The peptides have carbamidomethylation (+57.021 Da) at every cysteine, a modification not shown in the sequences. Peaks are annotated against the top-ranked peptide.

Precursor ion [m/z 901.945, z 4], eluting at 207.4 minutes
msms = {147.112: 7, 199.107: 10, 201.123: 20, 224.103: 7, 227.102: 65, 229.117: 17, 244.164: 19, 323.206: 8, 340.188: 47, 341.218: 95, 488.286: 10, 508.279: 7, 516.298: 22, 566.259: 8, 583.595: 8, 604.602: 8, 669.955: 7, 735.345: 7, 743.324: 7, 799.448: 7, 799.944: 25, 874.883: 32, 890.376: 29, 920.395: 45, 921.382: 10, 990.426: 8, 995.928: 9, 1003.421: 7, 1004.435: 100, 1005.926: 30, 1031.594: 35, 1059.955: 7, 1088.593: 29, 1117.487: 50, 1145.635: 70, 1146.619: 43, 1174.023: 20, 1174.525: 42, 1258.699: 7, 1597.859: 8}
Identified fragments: y1 (147.11), internal EP-28 (199.11), internal EP (227.10), y2 (244.16), y3-18 (323.21), a3 (340.19), y3 (341.22), y4 (488.29), y9^2+ (516.30), b17^3+ (669.96), b12^2+ (743.32), y15^2+ (799.45), b15^2+ (920.40), b17-17^2+ (995.93), b17^2+ (1004.44), y9 (1031.59), y10 (1088.59), b19^2+ (1117.49), y11 (1145.64), b20^2+ (1174.02), b20^2+ isotope (1174.53), y12 (1258.70)
Ranked matches: {"[+42.0106]-VEPKSCDKTHTCPPCPAPELLGGPSVFLFPPK": "65%", "VEPKSCDK[+42.0106]THTCPPCPAPELLGGPSVFLFPPK": "20%", "VEPK[+42.0106]SCDKTHTCPPCPAPELLGGPSVFLFPPK": "5%"}
The fragments leave the site open.
Observed mass: 3603.751 Da

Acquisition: Organism: Homo sapiens. Experimental condition: material: colorectal tissue, microdissected cells (FFPE); clinical group: adenoma. The proteins had been digested by trypsin. Fragmentation was carried out by HCD.